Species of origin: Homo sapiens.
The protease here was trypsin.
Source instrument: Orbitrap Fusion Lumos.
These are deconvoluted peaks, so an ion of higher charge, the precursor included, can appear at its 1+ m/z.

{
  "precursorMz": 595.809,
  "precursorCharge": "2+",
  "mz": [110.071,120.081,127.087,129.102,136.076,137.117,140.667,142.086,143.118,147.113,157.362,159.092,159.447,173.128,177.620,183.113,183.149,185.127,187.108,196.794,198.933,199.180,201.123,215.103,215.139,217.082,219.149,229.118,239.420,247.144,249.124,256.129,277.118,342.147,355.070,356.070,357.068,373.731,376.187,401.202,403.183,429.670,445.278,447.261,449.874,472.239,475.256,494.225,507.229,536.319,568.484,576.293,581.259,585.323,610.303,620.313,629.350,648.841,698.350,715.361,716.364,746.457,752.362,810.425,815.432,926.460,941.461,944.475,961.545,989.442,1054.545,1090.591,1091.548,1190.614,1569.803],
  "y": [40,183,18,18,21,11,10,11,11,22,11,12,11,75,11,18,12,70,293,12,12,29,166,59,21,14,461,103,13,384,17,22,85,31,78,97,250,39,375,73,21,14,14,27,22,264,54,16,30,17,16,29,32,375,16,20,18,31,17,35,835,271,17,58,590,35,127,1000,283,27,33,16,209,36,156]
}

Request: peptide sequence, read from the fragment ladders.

The precursor appears at m/z 595.809 with charge 2+; its neutral mass is 1189.603 Da.

Take water plus a proton (19.018) as the start and read the y series from the C-terminus:
y1 185.127: +166.109 = R(+10.01)
y3 401.202: +216.075 = a gap (could be C + L/I, or D + T, or E + S, in either order)
y4 472.239: +71.037 = A
y5 585.323: +113.084 = L/I
y6 716.364: +131.041 = M
y7 815.432: +99.068 = V
y8 944.475: +129.043 = E
y9 1091.548: +147.073 = F
Subtract the last y ion from the whole peptide (MH+): 99.06 = V

b series read N-terminus first; origin at a proton (1.007):
b2 247.144: +246.137 = a gap (could be F + V, in either order)
b3 376.187: +129.043 = E
b4 475.256: +99.069 = V

So far the sequence reads VFEVMLA[gap 216.075]R(+10.01), with masses in place of the unread parts. Mass does not tell L from I, so L stands for either.

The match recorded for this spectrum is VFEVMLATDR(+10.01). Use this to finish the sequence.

- TD: calculated 216.075, observed 216.075
Total: 1189.604 Da calculated, 1189.603 Da from the precursor.

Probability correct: 99%
Fragment matches: 120.081 [imm F], 185.127 [y1], 201.123 [internal EV-CO], 217.082 [internal TD], 219.149 [a2], 229.118 [internal EV], 247.144 [b2], 249.124 [internal FE-CO], 277.118 [internal FE], 376.187 [b3], 401.202 [y3], 447.261 [a4], 472.239 [y4], 475.256 [b4], 507.229 [internal FEVM], 585.323 [y5], 698.350 [y6-H2O], 716.364 [y6], 815.432 [y7], 926.460 [y8-H2O], 944.475 [y8], 1091.548 [y9], 1190.614 [p]